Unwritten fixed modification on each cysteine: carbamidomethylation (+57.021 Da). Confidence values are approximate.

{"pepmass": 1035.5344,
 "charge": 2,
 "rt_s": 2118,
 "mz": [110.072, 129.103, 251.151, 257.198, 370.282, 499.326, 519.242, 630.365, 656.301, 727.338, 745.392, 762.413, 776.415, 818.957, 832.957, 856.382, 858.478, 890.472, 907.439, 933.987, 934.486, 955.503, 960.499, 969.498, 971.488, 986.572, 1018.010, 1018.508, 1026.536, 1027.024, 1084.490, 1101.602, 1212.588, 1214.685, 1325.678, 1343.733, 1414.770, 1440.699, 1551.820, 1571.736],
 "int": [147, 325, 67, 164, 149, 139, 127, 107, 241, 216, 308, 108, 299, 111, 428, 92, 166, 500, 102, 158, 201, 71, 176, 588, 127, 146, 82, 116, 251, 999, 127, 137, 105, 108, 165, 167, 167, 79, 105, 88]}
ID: KKLEMDLKDLEAHIDSAN - 99%
Calculated monoisotopic mass: 2069.0463 Da; Error: +3.8 ppm; Explained intensity: 90%; Cleavages seen: 17 of 17; Source protein: Myosin-9 (MYH9, P35579); Protein's organism: Homo sapiens; Observed mass: 2069.054 Da; Order not shown by the fragments: none
Peak annotations: {"110.072": "imm. H", "251.151": "int(HI)", "257.198": "b2", "370.282": "b3", "499.326": "b4", "519.242": "y5", "630.365": "b5", "656.301": "y6", "727.338": "y7", "745.392": "b6", "776.415": "b13++", "832.957": "b14++", "856.382": "y8", "858.478": "b7", "890.472": "b15++", "907.439": "y16++", "933.987": "b16++", "934.486": "b16++ 13C", "960.499": "b17-H2O++", "969.498": "b17++", "971.488": "y17++", "986.572": "b8", "1026.536": "precursor-H2O++", "1027.024": "precursor-NH3++", "1084.490": "y10", "1101.602": "b9", "1212.588": "y11", "1214.685": "b10", "1325.678": "y12", "1343.733": "b11", "1414.770": "b12", "1440.699": "y13", "1551.820": "b13", "1571.736": "y14"}

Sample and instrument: The biological source of the sample is Homo sapiens. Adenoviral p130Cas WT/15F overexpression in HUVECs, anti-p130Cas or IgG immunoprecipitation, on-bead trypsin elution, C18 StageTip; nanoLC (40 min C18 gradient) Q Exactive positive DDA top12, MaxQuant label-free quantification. Experimental condition: strain: HUVEC; material: endothelial cell lysate immunoprecipitate; treatment: VEGF; time: 60 min; extract: control IP (mouse IgG); method: nanoLC-MS/MS Q Exactive, label-free DDA. The technique used to fragment the peptides was HCD.